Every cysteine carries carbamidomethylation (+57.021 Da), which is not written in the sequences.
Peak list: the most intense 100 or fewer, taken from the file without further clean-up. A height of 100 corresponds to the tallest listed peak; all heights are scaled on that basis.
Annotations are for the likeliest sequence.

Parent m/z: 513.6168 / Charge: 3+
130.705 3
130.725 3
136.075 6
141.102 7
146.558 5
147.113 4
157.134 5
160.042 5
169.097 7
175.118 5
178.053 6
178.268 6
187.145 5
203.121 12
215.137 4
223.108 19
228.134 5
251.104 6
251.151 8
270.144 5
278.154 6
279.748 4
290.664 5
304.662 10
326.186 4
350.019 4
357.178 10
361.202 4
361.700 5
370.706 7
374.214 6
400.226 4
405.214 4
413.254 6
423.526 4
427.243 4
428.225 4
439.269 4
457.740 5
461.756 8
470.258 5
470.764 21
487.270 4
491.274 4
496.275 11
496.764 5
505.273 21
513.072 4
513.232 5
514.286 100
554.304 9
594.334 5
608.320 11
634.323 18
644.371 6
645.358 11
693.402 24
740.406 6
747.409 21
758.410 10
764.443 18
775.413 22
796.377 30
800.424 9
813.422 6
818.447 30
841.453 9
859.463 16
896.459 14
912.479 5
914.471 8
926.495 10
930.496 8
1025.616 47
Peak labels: 147.11 = y1, 251.15 = b2, 278.15 = y2, 304.66 = b5^2+, 357.18 = internal INE, 361.20 = b6^2+, 374.21 = y6^2+, 608.32 = b5, 634.32 = y5, 747.41 = y6, 775.41 = b7-NH3, 800.42 = y7-H2O, 818.45 = y7
Interpretation: LHKNDIAINELMK (confidence 0.99)
Mods: none | Formula: C67H115N19O20S | Calculated mass: 1537.8286 Da | Cleavages seen: 7 of 12 | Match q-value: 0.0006 | Species: Mus musculus | Residues whose order the peaks leave open: L1-H2, K3-D5, N9-L11

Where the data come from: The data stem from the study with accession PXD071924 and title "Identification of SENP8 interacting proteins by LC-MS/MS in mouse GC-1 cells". The sample material stems from Mus musculus. Recorded for this sample: strain: GC-1 spermatogonial cell line; material: cell lysate; genotype: Flag-SENP8 overexpression; extract: anti-Flag immunoprecipitation, in-gel digest. Proteolysis: trypsin. Mass spectrometer used: Orbitrap Fusion Lumos. Charge deconvolution was applied to those fragments whose charge was readable.